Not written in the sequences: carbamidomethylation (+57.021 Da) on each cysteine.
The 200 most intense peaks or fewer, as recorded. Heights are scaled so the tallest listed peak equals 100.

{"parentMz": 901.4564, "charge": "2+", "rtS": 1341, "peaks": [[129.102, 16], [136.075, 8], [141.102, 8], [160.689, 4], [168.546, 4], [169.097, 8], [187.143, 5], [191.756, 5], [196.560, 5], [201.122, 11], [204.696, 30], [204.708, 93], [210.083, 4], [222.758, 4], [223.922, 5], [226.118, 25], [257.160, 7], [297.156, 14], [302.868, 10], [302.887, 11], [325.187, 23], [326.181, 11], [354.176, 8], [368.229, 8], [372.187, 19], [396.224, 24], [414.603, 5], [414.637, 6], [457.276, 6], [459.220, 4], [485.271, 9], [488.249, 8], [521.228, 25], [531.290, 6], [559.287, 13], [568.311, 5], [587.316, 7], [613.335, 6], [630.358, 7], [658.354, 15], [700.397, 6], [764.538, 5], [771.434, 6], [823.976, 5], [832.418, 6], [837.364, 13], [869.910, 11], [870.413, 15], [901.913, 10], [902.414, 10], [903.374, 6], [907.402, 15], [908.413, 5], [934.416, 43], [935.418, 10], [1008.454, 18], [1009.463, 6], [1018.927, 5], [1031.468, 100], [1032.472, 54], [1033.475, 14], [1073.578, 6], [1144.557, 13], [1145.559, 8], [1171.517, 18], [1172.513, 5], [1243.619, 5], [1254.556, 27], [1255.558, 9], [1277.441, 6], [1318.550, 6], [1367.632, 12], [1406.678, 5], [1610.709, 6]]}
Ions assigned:
m/z 129.102: y1-H2O
m/z 136.075: Imm-Y
m/z 141.102: a2
m/z 169.097: b2
m/z 297.156: b3
m/z 325.187: int PQV
m/z 368.229: a4
m/z 396.224: b4
m/z 488.249: int PQVY
m/z 531.290: a5
m/z 559.287: b5
m/z 587.316: int PQVYV
m/z 630.358: a6
m/z 658.354: b6
m/z 700.397: int PQVYVL
m/z 771.434: b7
m/z 837.364: y7
m/z 870.413: y8-CH4SO
m/z 934.416: y8
m/z 935.418: y8 13C
m/z 1031.468: y9
m/z 1032.472: y9 13C
m/z 1033.475: y9 13C2
m/z 1144.557: y10
m/z 1145.559: y10 13C
m/z 1243.619: y11
m/z 1406.678: y12
Candidates, best first:
* APQVYVLPPP(+15.99)AEEM(+15.99)TK, 0.65
* none of these, 0.35
Neutral mass: 1800.898 Da

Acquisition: Sample source (organism): Mus musculus. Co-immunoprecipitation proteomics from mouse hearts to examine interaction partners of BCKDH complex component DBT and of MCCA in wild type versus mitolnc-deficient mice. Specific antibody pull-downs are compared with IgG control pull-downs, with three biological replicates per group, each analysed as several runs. Sample details: genotype: wild type; treatment: IgG control pull-down. The digest was prepared with trypsin. MS instrument: Q Exactive | fragmentation: HCD.